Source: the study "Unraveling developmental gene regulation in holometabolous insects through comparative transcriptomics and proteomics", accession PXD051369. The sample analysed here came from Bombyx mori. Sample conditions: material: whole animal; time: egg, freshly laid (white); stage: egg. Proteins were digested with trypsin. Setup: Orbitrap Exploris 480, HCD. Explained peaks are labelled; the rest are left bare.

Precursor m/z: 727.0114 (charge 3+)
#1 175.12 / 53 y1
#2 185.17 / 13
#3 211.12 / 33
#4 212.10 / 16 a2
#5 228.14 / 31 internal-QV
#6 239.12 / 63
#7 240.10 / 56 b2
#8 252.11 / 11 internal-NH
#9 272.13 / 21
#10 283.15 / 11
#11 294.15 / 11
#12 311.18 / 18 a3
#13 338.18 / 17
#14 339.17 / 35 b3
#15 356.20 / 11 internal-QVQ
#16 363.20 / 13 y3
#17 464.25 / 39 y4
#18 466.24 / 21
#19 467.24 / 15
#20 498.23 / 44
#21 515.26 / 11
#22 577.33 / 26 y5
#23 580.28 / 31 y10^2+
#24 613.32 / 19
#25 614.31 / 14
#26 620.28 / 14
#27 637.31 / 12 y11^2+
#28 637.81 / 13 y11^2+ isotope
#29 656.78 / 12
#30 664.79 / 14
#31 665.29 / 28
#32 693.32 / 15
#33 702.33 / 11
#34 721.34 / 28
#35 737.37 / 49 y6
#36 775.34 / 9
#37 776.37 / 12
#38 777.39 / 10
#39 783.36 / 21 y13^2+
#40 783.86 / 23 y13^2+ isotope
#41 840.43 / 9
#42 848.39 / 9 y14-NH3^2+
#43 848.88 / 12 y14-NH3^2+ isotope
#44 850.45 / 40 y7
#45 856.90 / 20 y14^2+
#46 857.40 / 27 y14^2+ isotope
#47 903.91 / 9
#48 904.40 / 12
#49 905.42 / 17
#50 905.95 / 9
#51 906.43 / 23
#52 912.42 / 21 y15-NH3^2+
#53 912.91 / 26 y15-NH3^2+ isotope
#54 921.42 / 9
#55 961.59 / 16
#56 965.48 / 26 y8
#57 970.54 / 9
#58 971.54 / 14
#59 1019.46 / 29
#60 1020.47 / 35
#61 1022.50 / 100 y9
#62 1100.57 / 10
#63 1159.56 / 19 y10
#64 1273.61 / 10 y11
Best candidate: (pyro)-QQVQFYENHGDIC(cam)ITTSR [high]
Modifications: cyclisation to pyroglutamate on the N-terminus and carbamidomethylation on C13
Mass error: +14.8 ppm
Share of listed intensity explained: 54%
Bonds covered: 14 of 17
Neutral mass: 2178.012 Da
Residues whose order the peaks leave open: Q1-Q2, Y6-E7, T16-S17